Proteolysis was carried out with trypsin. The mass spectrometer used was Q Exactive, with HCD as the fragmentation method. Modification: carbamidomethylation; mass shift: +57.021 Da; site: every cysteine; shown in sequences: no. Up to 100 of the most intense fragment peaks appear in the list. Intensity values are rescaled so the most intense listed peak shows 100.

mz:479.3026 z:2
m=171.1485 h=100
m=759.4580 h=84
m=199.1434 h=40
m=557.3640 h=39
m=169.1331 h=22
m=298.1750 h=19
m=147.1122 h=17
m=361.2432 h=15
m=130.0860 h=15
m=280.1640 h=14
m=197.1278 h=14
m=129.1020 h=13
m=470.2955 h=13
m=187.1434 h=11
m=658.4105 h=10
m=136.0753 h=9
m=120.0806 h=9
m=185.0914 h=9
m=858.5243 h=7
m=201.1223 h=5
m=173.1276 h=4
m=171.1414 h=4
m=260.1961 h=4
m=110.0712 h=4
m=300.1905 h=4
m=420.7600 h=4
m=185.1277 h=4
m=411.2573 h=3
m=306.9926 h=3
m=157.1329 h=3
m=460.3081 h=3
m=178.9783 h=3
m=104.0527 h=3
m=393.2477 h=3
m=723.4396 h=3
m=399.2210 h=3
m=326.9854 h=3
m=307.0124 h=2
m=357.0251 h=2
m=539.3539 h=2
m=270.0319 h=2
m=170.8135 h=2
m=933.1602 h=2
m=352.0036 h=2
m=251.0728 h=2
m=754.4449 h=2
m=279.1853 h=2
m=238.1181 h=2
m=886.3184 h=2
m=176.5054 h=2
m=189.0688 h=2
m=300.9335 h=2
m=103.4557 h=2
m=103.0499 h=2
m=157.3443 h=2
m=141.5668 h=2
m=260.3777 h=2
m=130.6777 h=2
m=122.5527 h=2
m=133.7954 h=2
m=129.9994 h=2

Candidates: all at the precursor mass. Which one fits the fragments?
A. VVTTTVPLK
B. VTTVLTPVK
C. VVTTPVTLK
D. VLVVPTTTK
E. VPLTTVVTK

The peptide is VVTTPVTLK (C). Matched b and y ion counts: 9 for A, 5 for B, 11 for C, 2 for D and 4 for E.

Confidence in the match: very strong, 99%
Fragment ions: a2 (171.1485); y7 (759.4580); b2 (199.1434); y5 (557.3640); int. PV-CO (169.1331); int. TPV (298.1750); y1 (147.1122); y3 (361.2432); y1-NH3 (130.0860); int. TPV-H2O (280.1640); int. PV (197.1278); y1-H2O (129.1020); precursor-H2O(2+) (470.2955); y6 (658.4105); y8 (858.5243); int. VT (201.1223); int. VT-CO (173.1276); y2 (260.1961); b3 (300.1905); y8-H2O(2+) (420.7600); int. PVTL (411.2573); y4 (460.3081); int. VTTP (399.2210); y5-H2O (539.3539); y5(2+) (279.1853)